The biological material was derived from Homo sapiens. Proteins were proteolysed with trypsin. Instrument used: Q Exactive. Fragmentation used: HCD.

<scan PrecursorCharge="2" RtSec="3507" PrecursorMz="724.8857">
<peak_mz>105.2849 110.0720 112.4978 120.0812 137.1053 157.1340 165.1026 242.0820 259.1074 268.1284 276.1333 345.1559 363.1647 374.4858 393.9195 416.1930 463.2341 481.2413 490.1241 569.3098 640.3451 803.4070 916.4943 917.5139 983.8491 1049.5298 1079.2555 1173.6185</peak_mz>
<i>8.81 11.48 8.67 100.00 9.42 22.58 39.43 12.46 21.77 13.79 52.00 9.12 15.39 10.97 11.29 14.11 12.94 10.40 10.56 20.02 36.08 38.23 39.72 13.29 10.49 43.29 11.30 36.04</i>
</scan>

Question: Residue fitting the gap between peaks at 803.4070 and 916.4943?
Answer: The gap equals 113.0873 and corresponds to leucine or isoleucine (L/I), which has a residue mass of 113.0841.

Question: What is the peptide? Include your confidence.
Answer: FQSAVLYAAQQSK(+8) (0.99)

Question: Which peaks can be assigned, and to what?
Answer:
imm. F	120.0812
b2-NH3+	259.1074
b2+	276.1333
b3-H2O+	345.1559
b3+	363.1647
b4-H2O+	416.1930
y4-NH3+	481.2413
y5+	569.3098
y6+	640.3451
y7+	803.4070
y8+	916.4943
y11+	1173.6185

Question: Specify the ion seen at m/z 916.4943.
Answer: What appears at m/z 916.4943 is y8+, namely the last 8 residues (LYAAQQSK), charge 1+.

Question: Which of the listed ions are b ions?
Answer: b2 and b3.